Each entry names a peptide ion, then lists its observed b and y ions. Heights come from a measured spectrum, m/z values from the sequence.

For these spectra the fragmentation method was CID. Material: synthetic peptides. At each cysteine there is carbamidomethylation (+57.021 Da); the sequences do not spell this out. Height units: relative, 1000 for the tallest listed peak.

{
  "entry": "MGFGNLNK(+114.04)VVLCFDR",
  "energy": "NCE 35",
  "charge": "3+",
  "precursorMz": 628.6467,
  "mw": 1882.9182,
  "mzs": [189.069,290.146,299.126,336.138,355.668,393.159,405.202,437.214,454.737,488.737,507.202,538.271,575.805,587.805,597.245,620.286,632.827,644.348,689.369,710.329,724.363,734.329,746.390,774.901,797.897,809.397,848.435,855.411,876.946,908.466,976.467,1075.535,1174.604],
  "intensities": [20,40,40,80,100,30,80,200,30,110,160,190,100,290,680,70,20,150,110,1000,70,90,90,190,10,930,420,40,400,130,50,100,50],
  "annotation": ["b2","y2","y4^2+","b3","y5^2+","b4","y6^2+","y3","y7^2+","b8^2+","b5","b9^2+","y8^2+","b10^2+","y4","b6","y9^2+","b11^2+","y10^2+","y5","b12^2+","b7","y11^2+","y12^2+","b13^2+","y6","y13^2+","b14^2+","y14^2+","y7","b8","b9","b10"]
}

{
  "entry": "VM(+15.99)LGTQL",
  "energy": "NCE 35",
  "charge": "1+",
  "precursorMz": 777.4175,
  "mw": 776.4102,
  "mzs": [247.111,260.160,360.195,361.208,417.217,418.230,518.264,531.314,646.323,678.349],
  "intensities": [40,20,100,50,80,40,210,1000,960,50],
  "annotation": ["b2","y2","b3","y3","b4","y4","b5","y5","b6","y6"]
}

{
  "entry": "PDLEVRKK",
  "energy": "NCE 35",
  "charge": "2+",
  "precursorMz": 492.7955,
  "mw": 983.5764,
  "mzs": [147.113,213.087,265.692,275.208,326.171,386.756,419.743,431.309,444.269,455.214,530.377,554.282,659.420,710.383,772.504,838.478,887.531],
  "intensities": [40,320,10,30,110,1000,290,100,240,150,280,30,220,70,340,320,90],
  "annotation": ["y1","b2","y4^2+","y2","b3","y6^2+","b7^2+","y3","y7^2+","b4","y4","b5","y5","b6","y6","b7","y7"]
}

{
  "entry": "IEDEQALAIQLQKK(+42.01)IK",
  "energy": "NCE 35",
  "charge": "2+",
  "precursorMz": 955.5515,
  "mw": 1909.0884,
  "mzs": [358.161,430.302,487.203,558.397,612.906,615.262,648.424,686.456,712.453,740.904,776.975,799.540,825.957,834.488,870.420,882.499,899.009,927.599,983.504,1040.683,1111.720,1224.804,1295.841,1352.706,1423.900,1480.801,1650.906,1667.969,1763.990],
  "intensities": [40,170,470,140,60,140,30,270,140,80,320,360,150,410,270,50,110,670,130,690,1000,570,360,50,180,50,100,20,110],
  "annotation": ["b3","y3","b4","y4","y10^2+","b5","y11^2+","y5","y12^2+","b13^2+","y13^2+","y6","b14^2+","y14^2+","b8","b15^2+","y15^2+","y7","b9","y8","y9","y10","y11","b12","y12","b13","b14","y14","b15"]
}

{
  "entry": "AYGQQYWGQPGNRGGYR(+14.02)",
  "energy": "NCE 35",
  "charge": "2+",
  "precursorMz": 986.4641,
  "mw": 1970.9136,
  "mzs": [352.198,409.219,420.188,466.241,538.273,548.246,622.342,631.313,711.310,712.845,736.385,776.874,793.406,810.869,840.903,869.414,890.459,892.400,897.389,950.945,954.410,1018.518,1075.539,1082.469,1179.522,1236.543,1261.619,1350.586,1424.682,1506.687,1563.709,1620.730,1783.794],
  "intensities": [10,20,40,90,40,110,30,70,70,140,40,90,10,20,50,210,220,20,190,100,1000,20,110,150,20,20,80,120,30,70,10,20,140],
  "annotation": ["y2","y3","b4","y4","y10^2+","b5","y5","y11^2+","b6","y12^2+","y6","y13^2+","y7","b15^2+","y14^2+","y15^2+","y8","b16^2+","b7","y16^2+","b8","y9","y10","b9","b10","b11","y11","b12","y12","b13","b14","b15","b16"]
}